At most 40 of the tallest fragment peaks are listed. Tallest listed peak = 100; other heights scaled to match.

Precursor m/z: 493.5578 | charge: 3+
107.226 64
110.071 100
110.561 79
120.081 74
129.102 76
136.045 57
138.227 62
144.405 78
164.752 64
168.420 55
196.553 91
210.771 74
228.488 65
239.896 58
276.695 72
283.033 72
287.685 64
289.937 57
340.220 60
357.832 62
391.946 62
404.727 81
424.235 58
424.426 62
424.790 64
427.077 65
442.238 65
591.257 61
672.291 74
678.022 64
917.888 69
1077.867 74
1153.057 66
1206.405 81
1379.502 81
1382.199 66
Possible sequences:
#1 KC[+57.0215]VNTFGSFMC[+57.0215]K	0.60
Neutral mass: 1477.652 Da
Annotation: imm(F) = 120.081 | y1-18 = 129.102 | y5 = 672.291

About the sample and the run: The sample derives from Sparus aurata. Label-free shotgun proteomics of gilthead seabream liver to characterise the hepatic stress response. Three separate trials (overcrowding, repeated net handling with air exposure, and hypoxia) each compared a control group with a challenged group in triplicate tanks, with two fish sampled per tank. The digest was prepared with trypsin. MS used: Q Exactive.